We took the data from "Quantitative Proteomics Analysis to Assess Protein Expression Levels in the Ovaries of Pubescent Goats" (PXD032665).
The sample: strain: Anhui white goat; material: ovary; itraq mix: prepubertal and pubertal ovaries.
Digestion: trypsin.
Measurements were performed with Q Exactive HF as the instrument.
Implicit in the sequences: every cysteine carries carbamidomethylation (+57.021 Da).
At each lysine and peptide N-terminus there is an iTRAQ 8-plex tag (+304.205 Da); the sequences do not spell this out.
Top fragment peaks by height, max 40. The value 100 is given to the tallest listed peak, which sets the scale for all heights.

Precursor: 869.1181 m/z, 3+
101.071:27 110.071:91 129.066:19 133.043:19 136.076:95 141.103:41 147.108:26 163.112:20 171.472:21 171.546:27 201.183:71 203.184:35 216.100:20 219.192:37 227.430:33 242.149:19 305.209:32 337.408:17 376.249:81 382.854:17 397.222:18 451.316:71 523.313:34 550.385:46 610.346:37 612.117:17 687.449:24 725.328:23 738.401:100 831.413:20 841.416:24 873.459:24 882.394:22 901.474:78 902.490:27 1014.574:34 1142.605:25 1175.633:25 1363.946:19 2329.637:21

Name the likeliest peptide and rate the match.
- AFSQYLQQCPFDEHVK (prob. 99%)

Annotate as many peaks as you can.
451.32: y1+ +K
550.39: y2+ +V
687.45: y3+ +H
1175.63: y7+
376.25: b1+ +A
523.31: b2+ +F
610.35: b3+ +S
738.40: b4+ +Q
901.47: b5+ +Y
1014.57: b6+ +L
1142.61: b7+ +Q
242.15: internal LQ
101.07: immonium Q
110.07: immonium H
133.04: immonium C(cam)
136.08: immonium Y
305.21: intact tag

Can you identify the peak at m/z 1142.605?
Ion b7+ is the peak at m/z 1142.605: the first 7 residues (AFSQYLQ), charge 1+.